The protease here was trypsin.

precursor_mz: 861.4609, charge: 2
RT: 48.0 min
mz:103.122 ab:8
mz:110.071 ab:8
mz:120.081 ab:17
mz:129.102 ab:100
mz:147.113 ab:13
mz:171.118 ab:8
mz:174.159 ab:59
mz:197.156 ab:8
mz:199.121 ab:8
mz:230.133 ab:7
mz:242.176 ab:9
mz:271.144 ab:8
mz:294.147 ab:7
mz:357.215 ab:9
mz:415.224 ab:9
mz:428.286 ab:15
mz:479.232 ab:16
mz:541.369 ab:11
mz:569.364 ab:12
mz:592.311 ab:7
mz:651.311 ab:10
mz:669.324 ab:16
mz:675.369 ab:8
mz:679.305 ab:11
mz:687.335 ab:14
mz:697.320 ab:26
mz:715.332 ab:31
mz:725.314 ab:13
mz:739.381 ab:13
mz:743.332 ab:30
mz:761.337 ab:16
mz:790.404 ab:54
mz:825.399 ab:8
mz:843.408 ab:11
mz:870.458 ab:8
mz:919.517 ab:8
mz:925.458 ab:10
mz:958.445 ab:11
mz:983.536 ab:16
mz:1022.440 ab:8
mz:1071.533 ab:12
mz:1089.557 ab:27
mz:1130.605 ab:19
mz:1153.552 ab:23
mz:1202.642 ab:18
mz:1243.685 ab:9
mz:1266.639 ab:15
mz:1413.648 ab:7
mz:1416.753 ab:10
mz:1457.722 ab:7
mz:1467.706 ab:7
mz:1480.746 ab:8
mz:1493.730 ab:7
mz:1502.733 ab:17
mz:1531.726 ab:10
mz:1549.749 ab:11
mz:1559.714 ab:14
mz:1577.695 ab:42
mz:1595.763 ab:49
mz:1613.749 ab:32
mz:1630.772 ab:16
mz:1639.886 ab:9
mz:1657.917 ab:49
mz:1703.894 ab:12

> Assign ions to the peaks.
y_1 +K at 147.11, y_2 +M[Oxidation] at 294.15, y_4 +NA at 479.23, y_5 +I at 592.31, y_6 +F at 739.38, y_10 at 1153.55, y_11 +L at 1266.64, y_13 +DV at 1480.75, b_3 +KLD at 357.22, b_5 +VL at 569.36, b_8 +GDE at 870.46, b_9 +I at 983.54, b_10 +F at 1130.61, b_11 +I at 1243.69, y_1-H2O at 129.10, y_10-CH4SO at 1089.56, y_11-CH4SO at 1202.64, a_5 at 541.37, F immonium at 120.08

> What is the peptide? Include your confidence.
* KLDVLGDEIFINAM[Oxidation]K (99%)

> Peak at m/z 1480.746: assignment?
m/z: 1480.746 | Ion: y_13 | Description: the last 13 residues (DVLGDEIFINAMK), charge 1+

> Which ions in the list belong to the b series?
b3, b5, b8, b9, b10 and b11.

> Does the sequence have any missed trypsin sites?
Total missed: 1 (after K1).

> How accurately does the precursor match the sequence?
Error in ppm: +0.2 (calculated m/z 861.4608).